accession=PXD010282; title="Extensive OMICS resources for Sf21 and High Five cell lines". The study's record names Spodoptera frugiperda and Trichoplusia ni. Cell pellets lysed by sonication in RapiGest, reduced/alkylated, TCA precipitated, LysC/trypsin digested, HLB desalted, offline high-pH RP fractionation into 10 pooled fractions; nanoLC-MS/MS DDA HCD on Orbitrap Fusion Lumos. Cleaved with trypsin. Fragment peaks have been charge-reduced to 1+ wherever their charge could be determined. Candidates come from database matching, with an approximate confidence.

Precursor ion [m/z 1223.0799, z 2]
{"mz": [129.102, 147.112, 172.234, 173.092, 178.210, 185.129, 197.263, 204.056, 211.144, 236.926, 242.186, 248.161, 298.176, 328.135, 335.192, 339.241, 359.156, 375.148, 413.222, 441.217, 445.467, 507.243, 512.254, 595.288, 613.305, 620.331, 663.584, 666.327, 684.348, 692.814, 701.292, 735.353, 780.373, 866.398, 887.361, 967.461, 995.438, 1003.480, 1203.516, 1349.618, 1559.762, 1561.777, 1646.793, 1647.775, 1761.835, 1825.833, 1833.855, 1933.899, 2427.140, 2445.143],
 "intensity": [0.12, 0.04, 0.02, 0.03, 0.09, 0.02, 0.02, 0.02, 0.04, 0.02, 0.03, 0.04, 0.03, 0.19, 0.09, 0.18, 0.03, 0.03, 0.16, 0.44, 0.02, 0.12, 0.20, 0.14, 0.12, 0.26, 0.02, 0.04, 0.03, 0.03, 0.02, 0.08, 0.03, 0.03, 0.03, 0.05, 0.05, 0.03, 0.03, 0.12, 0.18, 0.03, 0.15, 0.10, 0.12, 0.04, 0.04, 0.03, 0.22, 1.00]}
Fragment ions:
m/z 129.10: y1-H2O
m/z 147.11: y1
m/z 173.09: int(AT)
m/z 185.13: int(LA)
m/z 211.14: int(PL)
m/z 242.19: int(LK)
m/z 248.16: y2
m/z 298.18: int(SPL)
m/z 328.14: b3
m/z 335.19: y3
m/z 339.24: int(PLK)
m/z 359.16: int(ATAD)
m/z 413.22: a4
m/z 441.22: b4
m/z 507.24: y5
m/z 512.25: b5
m/z 595.29: b6-H2O
m/z 613.31: b6
m/z 620.33: y6
m/z 666.33: b7-H2O
m/z 684.35: b7
m/z 735.35: y7
m/z 780.37: y14 2+
m/z 866.40: y8
m/z 967.46: y18 2+
m/z 995.44: y9
m/z 1203.52: y11-H2O
m/z 1349.62: y12
m/z 1559.76: y14
m/z 1561.78: b15-H2O
m/z 1646.79: y15
m/z 1761.84: y16
m/z 1825.83: b17
m/z 1933.90: y18
m/z 2445.14: parent
Call: C[Pyro-carbamidomethyl]LALATADSPLKPEEMDLGDSTK, 70% / none of these, 30%
Precursor neutral mass: 2444.145 Da